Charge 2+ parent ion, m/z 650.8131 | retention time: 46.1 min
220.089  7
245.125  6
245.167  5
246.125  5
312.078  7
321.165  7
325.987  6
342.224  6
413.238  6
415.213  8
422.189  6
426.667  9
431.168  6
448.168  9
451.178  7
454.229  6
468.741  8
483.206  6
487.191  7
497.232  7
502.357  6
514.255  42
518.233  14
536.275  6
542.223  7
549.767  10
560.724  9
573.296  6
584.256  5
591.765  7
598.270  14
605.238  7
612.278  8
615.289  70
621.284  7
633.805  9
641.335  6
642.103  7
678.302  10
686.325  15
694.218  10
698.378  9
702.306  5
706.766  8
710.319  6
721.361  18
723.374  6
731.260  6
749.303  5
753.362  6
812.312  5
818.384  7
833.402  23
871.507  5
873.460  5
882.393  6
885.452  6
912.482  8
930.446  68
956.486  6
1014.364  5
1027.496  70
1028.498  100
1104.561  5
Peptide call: C[+57.0215]IPPFAPPNC[+57.0215]K (99%)
PTMs: carbamidomethylation on C1 and carbamidomethylation on C10
Error: +1.0 ppm
Matched intensity: 41%
Cleavages seen: 6 of 10
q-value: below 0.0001
Observed mass: 1299.612 Da
Stretches of unproven order: C1-I2, P8-K11
Annotation:
220.089  7 [unknown]
245.125  6 [PF internal]
245.167  5 [unknown]
246.125  5 [a2]
312.078  7 [unknown]
321.165  7 [unknown]
325.987  6 [unknown]
342.224  6 [unknown]
413.238  6 [unknown]
415.213  8 [unknown]
422.189  6 [unknown]
426.667  9 [unknown]
431.168  6 [unknown]
448.168  9 [unknown]
451.178  7 [unknown]
454.229  6 [unknown]
468.741  8 [unknown]
483.206  6 [unknown]
487.191  7 [unknown]
497.232  7 [unknown]
502.357  6 [unknown]
514.255  42 [y9++]
518.233  14 [y4]
536.275  6 [unknown]
542.223  7 [unknown]
549.767  10 [unknown]
560.724  9 [unknown]
573.296  6 [unknown]
584.256  5 [unknown]
591.765  7 [unknown]
598.270  14 [y5-NH3]
605.238  7 [unknown]
612.278  8 [unknown]
615.289  70 [b5]
621.284  7 [unknown]
633.805  9 [unknown]
641.335  6 [unknown]
642.103  7 [unknown]
678.302  10 [unknown]
686.325  15 [b6]
694.218  10 [unknown]
698.378  9 [unknown]
702.306  5 [unknown]
706.766  8 [unknown]
710.319  6 [unknown]
721.361  18 [unknown]
723.374  6 [unknown]
731.260  6 [unknown]
749.303  5 [unknown]
753.362  6 [unknown]
812.312  5 [unknown]
818.384  7 [unknown]
833.402  23 [y7]
871.507  5 [unknown]
873.460  5 [unknown]
882.393  6 [unknown]
885.452  6 [unknown]
912.482  8 [unknown]
930.446  68 [y8]
956.486  6 [unknown]
1014.364  5 [unknown]
1027.496  70 [y9]
1028.498  100 [unknown]
1104.561  5 [unknown]

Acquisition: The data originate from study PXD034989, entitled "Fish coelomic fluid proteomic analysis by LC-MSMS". The peptides result from digestion with trypsin. The spectra were recorded on timsTOF Pro.